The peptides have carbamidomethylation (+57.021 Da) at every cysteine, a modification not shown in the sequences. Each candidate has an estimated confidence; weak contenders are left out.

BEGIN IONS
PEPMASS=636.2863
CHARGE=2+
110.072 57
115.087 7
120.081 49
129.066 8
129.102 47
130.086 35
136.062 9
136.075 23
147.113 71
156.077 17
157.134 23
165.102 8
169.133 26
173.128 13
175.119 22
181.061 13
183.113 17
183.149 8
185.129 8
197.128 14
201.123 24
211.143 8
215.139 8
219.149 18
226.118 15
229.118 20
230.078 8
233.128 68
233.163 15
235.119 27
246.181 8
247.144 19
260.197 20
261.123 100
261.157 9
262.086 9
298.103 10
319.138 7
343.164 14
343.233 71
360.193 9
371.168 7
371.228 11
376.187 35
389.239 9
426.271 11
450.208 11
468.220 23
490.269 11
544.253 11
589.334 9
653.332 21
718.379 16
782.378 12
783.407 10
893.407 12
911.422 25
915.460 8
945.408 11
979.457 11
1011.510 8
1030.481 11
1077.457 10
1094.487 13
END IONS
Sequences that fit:
* LDNM(+15.99)EYM(+15.99)PVK (confidence 99%)
Share of listed intensity explained: 33%
Bond coverage: 8 of 9
Protein match: SURF1-like protein (LOC118269221, A0A9R0D523)
Observed mass: 1270.558 Da
Order not fixed by the main ion series: L1-D2
Peak identities:
ion	m/z
y3	343.233
y1	147.113
y1-H2O	129.102
y1-NH3	130.086
a2	201.123
imm Y	136.075
y5	653.332
b2	229.118
y6-CH4SO	718.379
b3	343.164
y9-CH4SO	1094.487
y6	782.378
y4	490.269
y8-CH4SO	979.457
y4-CH4SO	426.271
y5-CH4SO	589.334
y2	246.181

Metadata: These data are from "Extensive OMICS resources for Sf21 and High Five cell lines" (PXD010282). Species in the dataset: Spodoptera frugiperda and Trichoplusia ni. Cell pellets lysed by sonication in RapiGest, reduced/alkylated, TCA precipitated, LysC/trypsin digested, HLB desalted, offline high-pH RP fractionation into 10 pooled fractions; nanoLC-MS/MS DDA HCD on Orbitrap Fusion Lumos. Recorded for this sample: strain: Sf21; material: cells; extract: tryptic peptides, high pH reversed-phase prefractionated; method: MaxQuant Andromeda peak list, HCD FTMS. The digesting enzyme was trypsin. Note that fragments of known charge are reported as if singly charged.